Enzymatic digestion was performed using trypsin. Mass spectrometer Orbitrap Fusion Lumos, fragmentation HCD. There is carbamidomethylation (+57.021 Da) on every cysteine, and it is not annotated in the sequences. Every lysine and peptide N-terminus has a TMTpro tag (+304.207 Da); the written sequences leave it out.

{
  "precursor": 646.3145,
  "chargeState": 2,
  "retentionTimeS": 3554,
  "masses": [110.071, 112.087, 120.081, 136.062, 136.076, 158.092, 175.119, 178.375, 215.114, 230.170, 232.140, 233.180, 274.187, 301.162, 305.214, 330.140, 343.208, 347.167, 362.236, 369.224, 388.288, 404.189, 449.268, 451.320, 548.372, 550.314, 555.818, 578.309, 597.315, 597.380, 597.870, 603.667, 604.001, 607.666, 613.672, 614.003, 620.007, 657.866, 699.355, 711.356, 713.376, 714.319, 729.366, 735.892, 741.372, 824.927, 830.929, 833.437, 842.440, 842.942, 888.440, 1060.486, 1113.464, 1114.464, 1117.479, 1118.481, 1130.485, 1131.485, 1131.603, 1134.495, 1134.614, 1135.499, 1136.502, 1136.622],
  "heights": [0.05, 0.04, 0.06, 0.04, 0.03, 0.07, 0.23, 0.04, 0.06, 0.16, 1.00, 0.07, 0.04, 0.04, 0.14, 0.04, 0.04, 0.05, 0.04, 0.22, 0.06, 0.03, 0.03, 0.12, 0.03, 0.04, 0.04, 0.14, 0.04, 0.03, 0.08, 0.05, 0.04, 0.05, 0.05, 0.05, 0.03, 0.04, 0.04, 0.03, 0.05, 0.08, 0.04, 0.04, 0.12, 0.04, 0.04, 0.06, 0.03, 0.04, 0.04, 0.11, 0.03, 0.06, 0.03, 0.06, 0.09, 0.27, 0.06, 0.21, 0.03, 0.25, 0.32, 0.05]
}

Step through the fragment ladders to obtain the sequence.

For precursor m/z 646.3145 and charge 2+: neutral mass 1290.614 Da.

y series, C-terminal end first, starting from the mass of water plus a proton (19.018):
y1 175.119: +156.101 = R
y2 232.140: +57.021 = G
y3 347.167: +115.027 = perhaps D
y4 404.189: +57.022 = G
y6 714.319: +310.130 = a gap, perhaps F + Y
The whole peptide (MH+) lies 577.30 above the last y ion, matching a gap, perhaps C(+57.02) + L/I, or S + W, after taking off the terminal +304.21

Stepping through the b ions from the N-terminus, beginning from a proton (1.007):
b1 362.236: +361.229 = G with the terminal +304.21
b2 449.268: +87.032 = S
b3 578.309: +129.041 = E
b4 741.372: +163.063 = Y
b5 888.440: +147.068 = F
b7 1060.486: +172.046 = a gap, perhaps D + G
Step from the final b ion to the whole peptide (MH+ - H2O): 213.13 = a gap, perhaps G + R, or N + V

These singly charged ions give only part of the sequence: GSEYFG(115.027 Da)GR.

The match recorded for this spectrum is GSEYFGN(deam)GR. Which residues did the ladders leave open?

- N(deam): calculated 115.027, observed 115.027
Total: 1290.617 Da calculated, 1290.614 Da from the precursor.

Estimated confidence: 99%
Interpreted peaks: 112.087: imm. R-NH3, 120.081: imm. F, 136.076: imm. Y, 158.092: y1-NH3, 175.119: y1, 215.114: y2-NH3, 232.140: y2, 305.214: tag ion, 330.140: y3-NH3, 347.167: y3, 362.236: b1, 404.189: y4, 449.268: b2, 550.314: a3, 578.309: b3, 713.376: a4, 714.319: y6, 741.372: b4, 888.440: b5, 1060.486: b7